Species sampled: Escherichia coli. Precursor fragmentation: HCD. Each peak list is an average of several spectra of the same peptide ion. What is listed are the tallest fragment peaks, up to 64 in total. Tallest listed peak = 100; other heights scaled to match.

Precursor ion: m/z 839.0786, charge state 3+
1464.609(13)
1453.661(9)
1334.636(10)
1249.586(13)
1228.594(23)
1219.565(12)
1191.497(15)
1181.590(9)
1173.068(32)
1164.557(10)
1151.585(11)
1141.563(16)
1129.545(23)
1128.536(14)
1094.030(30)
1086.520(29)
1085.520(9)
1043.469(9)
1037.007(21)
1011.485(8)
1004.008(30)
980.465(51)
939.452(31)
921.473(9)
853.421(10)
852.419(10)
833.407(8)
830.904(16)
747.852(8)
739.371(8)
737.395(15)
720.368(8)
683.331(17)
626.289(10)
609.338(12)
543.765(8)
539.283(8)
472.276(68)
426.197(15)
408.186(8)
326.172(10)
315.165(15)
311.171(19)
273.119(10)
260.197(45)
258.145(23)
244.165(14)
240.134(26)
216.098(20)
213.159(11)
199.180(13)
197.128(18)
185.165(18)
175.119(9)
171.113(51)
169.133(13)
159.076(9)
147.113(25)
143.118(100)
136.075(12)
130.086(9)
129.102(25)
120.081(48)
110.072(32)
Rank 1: GLSANLGERPADTFFSDQHPDLK (0.99)
Chemical formula: C110H167N31O37
Share of listed intensity explained: 68%
Order taken from the database: G1-L2, G7-D12, T13-F14, P20-D21
Fragment ions: {"y1": 147.113, "y2": 260.197, "y4": 472.276, "y5": 609.338, "y6": 737.395, "y7": 852.419, "y8": 939.452, "y9": 1086.520, "y9++": 543.765, "y11": 1334.636, "y17++": 980.465, "y18++": 1037.007, "y19++": 1094.030, "y20++": 1129.545, "y21++": 1173.068, "b2": 171.113, "b3": 258.145, "b12": 1181.590, "y1-H2O": 129.102, "y1-NH3": 130.086, "y6-NH3": 720.368, "y19-NH3++": 1085.520, "b3-H2O": 240.134, "b4-H2O": 311.171, "b5-NH3": 426.197, "b6-NH3": 539.283, "b12-NH3": 1164.557, "a2": 143.118, "p-NH3+++": 833.407, "internal SA": 159.076, "internal SAN": 273.119, "internal PDL": 326.172, "H immonium": 110.072, "F immonium": 120.081, "y7 iso1": 853.421}